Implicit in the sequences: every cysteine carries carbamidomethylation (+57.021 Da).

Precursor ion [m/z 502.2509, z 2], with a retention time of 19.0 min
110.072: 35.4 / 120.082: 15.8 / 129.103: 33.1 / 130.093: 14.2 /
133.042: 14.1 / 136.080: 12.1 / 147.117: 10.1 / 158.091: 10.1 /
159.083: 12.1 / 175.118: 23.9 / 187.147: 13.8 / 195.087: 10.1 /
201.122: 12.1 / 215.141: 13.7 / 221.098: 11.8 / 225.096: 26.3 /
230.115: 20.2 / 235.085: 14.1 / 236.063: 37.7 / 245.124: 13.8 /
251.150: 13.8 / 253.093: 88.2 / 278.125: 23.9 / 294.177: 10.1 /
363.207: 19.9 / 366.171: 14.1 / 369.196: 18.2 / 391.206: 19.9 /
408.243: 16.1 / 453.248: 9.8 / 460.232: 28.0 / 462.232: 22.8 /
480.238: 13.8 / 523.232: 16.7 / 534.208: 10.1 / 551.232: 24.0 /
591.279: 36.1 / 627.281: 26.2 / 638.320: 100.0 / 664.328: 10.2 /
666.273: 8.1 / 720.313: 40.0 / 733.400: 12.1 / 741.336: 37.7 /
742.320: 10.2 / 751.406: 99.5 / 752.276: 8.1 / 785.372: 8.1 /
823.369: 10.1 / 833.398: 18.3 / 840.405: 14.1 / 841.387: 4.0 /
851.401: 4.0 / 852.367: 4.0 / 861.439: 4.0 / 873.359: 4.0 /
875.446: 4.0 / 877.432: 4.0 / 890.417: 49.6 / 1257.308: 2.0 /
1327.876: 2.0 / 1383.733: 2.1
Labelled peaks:
mz,ion
175.118,y1 +R
638.320,y6
751.406,y7 +L
253.093,b2 +DH
366.171,b3 +L
158.091,y1-NH3
245.124,y2-NH3
391.206,y3-H2O
733.400,y7-H2O
235.085,b2-H2O
225.096,a2
230.115,int. SAA
110.072,Imm-H
120.082,Imm-F
Candidate peptides:
1. DHLSAAFSR (confidence 0.90)
Modifications: none | Chemical formula: C43H66N14O14 | Calculated monoisotopic mass: 1002.4883 Da | Bond coverage: 3 of 8 | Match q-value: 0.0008 | Neutral mass: 1002.487 Da | Stretches of unproven order: D1-H2, S4-S8

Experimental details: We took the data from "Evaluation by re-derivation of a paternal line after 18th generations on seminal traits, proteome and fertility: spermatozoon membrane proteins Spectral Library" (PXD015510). The sample under study is from Oryctolagus cuniculus cuniculus. Sample conditions: strain: paternal line R; material: spermatozoa. Proteolysis was carried out with trypsin. Run on TripleTOF 5600.